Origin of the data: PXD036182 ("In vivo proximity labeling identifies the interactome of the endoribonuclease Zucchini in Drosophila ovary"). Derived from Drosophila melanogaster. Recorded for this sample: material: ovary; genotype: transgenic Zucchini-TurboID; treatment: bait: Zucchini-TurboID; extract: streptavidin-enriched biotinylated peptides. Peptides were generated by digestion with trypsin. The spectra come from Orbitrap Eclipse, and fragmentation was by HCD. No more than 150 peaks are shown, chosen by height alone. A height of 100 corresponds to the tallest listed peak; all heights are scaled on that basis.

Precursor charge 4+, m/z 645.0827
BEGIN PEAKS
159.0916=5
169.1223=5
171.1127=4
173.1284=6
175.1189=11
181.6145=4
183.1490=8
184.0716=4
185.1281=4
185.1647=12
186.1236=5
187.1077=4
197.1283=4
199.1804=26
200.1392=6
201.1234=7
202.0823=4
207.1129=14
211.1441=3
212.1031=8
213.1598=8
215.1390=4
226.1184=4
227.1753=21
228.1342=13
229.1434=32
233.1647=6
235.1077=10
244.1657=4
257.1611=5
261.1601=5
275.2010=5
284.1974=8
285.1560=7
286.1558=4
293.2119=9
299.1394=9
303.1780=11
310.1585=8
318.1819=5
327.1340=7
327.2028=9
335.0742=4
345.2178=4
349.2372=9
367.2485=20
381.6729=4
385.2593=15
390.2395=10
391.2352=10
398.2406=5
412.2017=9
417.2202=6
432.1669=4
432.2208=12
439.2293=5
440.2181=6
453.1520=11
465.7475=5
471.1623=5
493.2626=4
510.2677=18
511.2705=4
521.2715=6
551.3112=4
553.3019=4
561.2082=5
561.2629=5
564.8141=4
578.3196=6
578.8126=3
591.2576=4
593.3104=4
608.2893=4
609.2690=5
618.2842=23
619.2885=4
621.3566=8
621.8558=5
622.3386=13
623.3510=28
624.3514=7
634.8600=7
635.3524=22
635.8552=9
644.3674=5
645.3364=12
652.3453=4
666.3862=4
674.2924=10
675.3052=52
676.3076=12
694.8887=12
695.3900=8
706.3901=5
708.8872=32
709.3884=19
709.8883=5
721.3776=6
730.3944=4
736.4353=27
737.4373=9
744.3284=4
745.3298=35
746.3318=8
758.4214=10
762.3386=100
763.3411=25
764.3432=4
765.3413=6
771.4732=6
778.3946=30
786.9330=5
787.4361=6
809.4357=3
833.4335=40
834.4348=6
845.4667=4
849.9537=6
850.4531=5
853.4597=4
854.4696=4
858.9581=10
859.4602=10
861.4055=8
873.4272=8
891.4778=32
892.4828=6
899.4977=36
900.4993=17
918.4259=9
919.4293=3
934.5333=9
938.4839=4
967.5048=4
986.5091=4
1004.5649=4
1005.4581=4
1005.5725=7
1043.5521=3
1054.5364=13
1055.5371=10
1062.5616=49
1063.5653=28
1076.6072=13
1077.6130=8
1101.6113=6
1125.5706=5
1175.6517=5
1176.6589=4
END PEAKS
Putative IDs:
- RC[+57.0215]DELAKLGLLFVGSGVSGGEEGAR [99%]
Mods: carbamidomethylation on C2
Molecular formula: C109H181N33O37S
Calculated monoisotopic mass: 2576.3017 Da
Mass error: +0.0 ppm
Explained intensity: 34%
Bonds covered: 20 of 24
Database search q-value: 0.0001
Protein match: 6-phosphogluconate dehydrogenase, decarboxylating (Pgd, P41572)
Interpreted peaks: y8 at 762.3386 | y7 at 675.3052 | b6 at 745.3298 | b12²⁺ at 708.8872 | y8 M+1 at 763.3411 | y6 at 618.2842 | b11²⁺ at 635.3524 | b12²⁺ M+1 at 709.3884 | y7 M+1 at 676.3076 | y4 at 432.2208 | y1 at 175.1189 | y3 at 303.1780 | b16²⁺ M+1 at 859.4602 | b5 at 674.2924 | b16²⁺ at 858.9581 | b13²⁺ at 758.4214 | y10 at 918.4259 | b11²⁺ M+1 at 635.8552 | int LGL at 284.1974 | b7 at 873.4272 | y9 at 861.4055 | b6 M+1 at 746.3318 | b16-H2O²⁺ at 849.9537 | b14²⁺ M+1 at 787.4361 | y5 at 561.2629 | b4 at 561.2082 | b16-H2O²⁺ M+1 at 850.4531 | b12²⁺ M+2 at 709.8883 | b14²⁺ at 786.9330 | y8²⁺ at 381.6729 | y11 at 1005.4581 | y8-H2O at 744.3284 | y6 M+1 at 619.2885 | int GSG-H2O at 184.0716 | int GSG at 202.0823 | b8 at 986.5091 | y8 M+2 at 764.3432 | b3 at 432.1669 | y10 M+1 at 919.4293 | b10²⁺ at 578.8126